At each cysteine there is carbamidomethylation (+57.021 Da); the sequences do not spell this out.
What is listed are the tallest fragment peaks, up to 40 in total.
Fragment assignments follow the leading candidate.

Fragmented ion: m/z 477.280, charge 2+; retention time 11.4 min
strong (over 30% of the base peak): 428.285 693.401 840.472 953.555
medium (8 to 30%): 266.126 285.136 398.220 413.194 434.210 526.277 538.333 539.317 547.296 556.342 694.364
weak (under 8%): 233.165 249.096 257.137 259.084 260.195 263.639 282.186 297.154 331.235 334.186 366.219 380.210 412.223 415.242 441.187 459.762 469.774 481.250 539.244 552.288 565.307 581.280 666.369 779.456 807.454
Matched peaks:
y2+ 260.195
y3+ 331.235
y4+ 428.285
y5+ 556.342
y6+ 693.401
y7+ 840.472
b3+ 398.220
b4+ 526.277
b4++ 263.639
b6+ 694.364
b7+ 807.454
y5-NH3+ 539.317
y7-NH3++ 412.223
b3-H2O+ 380.210
a2+ 233.165
a6+ 666.369
a7+ 779.456
parent+ 953.555
internal FH-CO 257.137
internal HQ 266.126
internal FH 285.136
internal QPA 297.154
internal FHQ 413.194
internal HQPA 434.210
Peptide matches:
#1 LFHQPALK	0.99
Mods: none
Theoretical neutral mass: 952.5494 Da
Explained intensity: 86%
Bond coverage: 7 of 7
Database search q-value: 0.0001
Protein: Non-specific serine/threonine protein kinase (Amuc_1769, B2UMN1)
Organism: Akkermansia muciniphila
Measured neutral mass: 952.545 Da
Order not shown by the fragments: none

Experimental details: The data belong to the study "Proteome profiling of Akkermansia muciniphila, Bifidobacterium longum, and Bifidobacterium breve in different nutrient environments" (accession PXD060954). The sample was taken from Akkermansia muciniphila ATCC BAA-835. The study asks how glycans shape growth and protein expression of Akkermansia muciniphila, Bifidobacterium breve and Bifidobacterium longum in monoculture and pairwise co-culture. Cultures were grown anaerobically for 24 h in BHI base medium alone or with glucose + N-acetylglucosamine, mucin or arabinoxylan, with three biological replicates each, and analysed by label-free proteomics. Sample conditions: strain: ATCC BAA-835; treatment: monoculture; medium: BHI base medium; material: cell pellet; time: 24 h. The proteins were cleaved with trypsin. Instrument for these spectra: timsTOF Pro.